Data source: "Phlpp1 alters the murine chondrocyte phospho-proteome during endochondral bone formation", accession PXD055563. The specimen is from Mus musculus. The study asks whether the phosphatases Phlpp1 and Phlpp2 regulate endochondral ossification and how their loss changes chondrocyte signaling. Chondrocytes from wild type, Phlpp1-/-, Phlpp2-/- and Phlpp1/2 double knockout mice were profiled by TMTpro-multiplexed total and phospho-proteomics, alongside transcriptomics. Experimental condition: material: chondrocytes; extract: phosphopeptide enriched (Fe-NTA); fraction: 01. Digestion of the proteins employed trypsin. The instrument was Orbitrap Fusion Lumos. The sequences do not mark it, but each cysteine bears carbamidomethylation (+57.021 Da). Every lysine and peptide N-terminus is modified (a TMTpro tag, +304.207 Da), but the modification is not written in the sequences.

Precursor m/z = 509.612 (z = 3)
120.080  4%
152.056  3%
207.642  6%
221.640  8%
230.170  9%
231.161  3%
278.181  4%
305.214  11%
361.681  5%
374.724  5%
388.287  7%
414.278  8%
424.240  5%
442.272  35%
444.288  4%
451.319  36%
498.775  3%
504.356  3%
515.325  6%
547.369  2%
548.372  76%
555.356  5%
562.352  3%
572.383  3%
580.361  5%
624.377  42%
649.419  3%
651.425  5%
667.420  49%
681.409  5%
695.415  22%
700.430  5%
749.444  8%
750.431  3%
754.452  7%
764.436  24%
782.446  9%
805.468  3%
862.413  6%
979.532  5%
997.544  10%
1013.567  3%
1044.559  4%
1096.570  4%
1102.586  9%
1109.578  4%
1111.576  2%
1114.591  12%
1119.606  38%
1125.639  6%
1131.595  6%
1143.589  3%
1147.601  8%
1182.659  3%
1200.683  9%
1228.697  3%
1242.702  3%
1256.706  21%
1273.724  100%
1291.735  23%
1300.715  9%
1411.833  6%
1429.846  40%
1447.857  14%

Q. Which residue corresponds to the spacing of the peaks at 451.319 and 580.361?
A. Peak-to-peak difference 129.042; matches glutamate (E), residue mass 129.043.

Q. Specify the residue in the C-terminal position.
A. Lysine, i.e. K.

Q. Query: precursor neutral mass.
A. First m/z − 1.00728, then × 3: 1525.814 Da.

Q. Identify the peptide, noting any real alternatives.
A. HIS[Phospho]APGEK - 0.99

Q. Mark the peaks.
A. 451.319 = y1, 580.361 = y2, 805.468 = y5, 442.272 = b1, 221.640 = b1²⁺, 555.356 = b2, 278.181 = b2²⁺, 361.681 = b3²⁺, 562.352 = y2-H2O, 624.377 = b3-H3PO4, 695.415 = b4-H3PO4, 414.278 = a1, 305.214 = intact tag